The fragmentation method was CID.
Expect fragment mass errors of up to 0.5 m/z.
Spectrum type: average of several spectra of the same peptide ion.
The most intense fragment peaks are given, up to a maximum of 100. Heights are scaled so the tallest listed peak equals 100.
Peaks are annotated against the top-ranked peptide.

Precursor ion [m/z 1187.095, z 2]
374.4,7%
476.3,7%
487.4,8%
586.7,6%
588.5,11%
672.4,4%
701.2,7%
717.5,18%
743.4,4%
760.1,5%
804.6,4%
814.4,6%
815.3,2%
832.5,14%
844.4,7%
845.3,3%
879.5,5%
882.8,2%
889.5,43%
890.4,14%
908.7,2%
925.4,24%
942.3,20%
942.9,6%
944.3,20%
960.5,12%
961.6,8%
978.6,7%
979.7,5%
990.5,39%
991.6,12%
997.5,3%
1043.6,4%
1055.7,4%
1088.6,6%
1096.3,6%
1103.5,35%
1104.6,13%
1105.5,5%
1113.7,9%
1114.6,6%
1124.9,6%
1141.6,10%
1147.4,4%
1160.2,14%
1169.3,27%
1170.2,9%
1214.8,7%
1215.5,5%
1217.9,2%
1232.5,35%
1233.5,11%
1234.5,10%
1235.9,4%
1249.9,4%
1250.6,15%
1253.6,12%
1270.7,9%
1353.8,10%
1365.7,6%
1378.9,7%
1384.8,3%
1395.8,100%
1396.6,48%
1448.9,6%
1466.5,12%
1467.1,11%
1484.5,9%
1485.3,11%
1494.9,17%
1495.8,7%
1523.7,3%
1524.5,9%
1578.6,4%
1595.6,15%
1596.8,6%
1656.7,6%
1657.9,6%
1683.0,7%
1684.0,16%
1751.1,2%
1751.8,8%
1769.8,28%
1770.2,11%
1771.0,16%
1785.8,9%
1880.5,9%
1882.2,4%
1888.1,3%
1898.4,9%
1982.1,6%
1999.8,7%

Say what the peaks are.
  374.4 y3
  476.3 b4
  487.4 y4
  588.5 y5
  717.5 y6
  814.4 y7-H2O
  815.3 y7-H2O M+1
  832.5 y7
  879.5 b8
  889.5 y8
  890.4 y8 M+1
  960.5 b9-H2O
  978.6 b9
  979.7 b9 M+1
  990.5 y9
  991.6 y9 M+1
  1103.5 y10
  1104.6 y10 M+1
  1113.7 y20++
  1141.6 b10
  1215.5 y11-NH3
  1232.5 y11
  1233.5 y11 M+1
  1253.6 b11-NH3
  1270.7 b11
  1365.7 b12-H2O
  1395.8 y12
  1484.5 b13
  1494.9 y13
  1495.8 y13 M+1
  1523.7 b14-H2O
  1595.6 y14
  1656.7 b15
  1683.0 y15
  1751.8 y16-H2O
  1769.8 y16
  1785.8 b16
  1982.1 b18-H2O
  1999.8 b18

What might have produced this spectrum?
FSQIQSSTVYELTGDETLNLK (prob. 99%)

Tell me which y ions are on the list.
y3, y4, y5, y6, y7, y8, y9, y10, y11, y12, y13, y14, y15, y16 and y20.

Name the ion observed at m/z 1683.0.
The identity of the m/z 1683.0 peak is y15: the last 15 residues (STVYELTGDETLNLK), charge 1+.